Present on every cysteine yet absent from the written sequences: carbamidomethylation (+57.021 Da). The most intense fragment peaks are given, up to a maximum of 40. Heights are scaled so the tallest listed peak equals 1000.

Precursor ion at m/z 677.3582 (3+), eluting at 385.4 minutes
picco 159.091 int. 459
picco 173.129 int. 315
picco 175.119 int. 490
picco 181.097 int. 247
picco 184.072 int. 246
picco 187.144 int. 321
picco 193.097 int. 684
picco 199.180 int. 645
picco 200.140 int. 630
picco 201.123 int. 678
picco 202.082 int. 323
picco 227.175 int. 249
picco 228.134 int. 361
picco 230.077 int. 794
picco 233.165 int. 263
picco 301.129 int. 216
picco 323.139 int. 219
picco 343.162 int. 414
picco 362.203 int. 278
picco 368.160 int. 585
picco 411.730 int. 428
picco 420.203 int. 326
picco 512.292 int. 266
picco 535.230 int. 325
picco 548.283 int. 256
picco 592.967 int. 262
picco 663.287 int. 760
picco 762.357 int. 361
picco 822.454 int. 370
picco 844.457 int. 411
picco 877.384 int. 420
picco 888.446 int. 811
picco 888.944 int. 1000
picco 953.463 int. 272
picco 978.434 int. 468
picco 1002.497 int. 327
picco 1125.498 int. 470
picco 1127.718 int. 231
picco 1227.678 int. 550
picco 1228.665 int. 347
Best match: NDLSSSAKPLQDLLWSQK
Est. probability: 0.90
Modified residues: none
Formula: C89H144N24O30
Precursor error: +2.3 ppm
Matched intensity: 20%
Cleavages seen: 5 of 17
Peak assignments: 159.091 [immonium W] | 202.082 [a2] | 230.077 [b2] | 343.162 [b3] | 362.203 [y3] | 548.283 [y4] | 844.457 [y15^2+] | 1227.678 [y10]

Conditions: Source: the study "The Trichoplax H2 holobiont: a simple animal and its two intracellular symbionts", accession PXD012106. The sample material stems from Trichoplax sp. H2. Conditions of this sample: material: whole animals. Digestion was done with trypsin. How were the spectra acquired? On Q Exactive, using HCD.